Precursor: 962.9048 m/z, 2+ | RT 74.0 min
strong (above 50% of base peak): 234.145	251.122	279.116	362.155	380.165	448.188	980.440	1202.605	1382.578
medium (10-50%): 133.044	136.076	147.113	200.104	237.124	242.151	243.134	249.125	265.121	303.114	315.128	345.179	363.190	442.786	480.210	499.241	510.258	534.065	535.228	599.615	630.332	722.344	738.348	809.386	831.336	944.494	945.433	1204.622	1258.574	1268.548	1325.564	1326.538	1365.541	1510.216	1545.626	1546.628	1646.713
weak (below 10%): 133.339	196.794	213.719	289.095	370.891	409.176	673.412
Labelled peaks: [(1382.578, "y(13)"), (251.122, "a(2)"), (279.116, "b(2)"), (380.165, "b(3)"), (234.145, "y(2)"), (362.155, "b(3)-H2O"), (980.440, "y(9)"), (738.348, "y(6)"), (1325.564, "y(12)"), (363.190, "y(3)"), (809.386, "y(7)"), (237.124, "TY-CO internal"), (1545.626, "y(14)"), (345.179, "y(3)-H2O"), (1268.548, "y(11)"), (1646.713, "y(15)"), (265.121, "TY internal"), (136.076, "imm(Y)"), (147.113, "y(1)"), (510.258, "y(4)"), (1365.541, "y(13)-NH3"), (133.044, "imm(C(cam))"), (249.125, "FT internal"), (289.095, "C(cam)Q internal")]
Peptide matches:
#1 MFTYGGC(cam)QGNANNFESK	0.99
Monoisotopic mass: 1923.7880 Da
Mass error: +3.7 ppm
Explained intensity: 63%
Bonds covered: 12 of 16
Precursor neutral mass: 1923.795 Da
Order not fixed by the main ion series: M1-F2, C7-Q8, G9-N10

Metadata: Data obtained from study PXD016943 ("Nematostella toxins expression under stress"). Material from Nematostella vectensis was analysed. Proteolysis: trypsin. The spectra come from Q Exactive, and fragmentation was by HCD.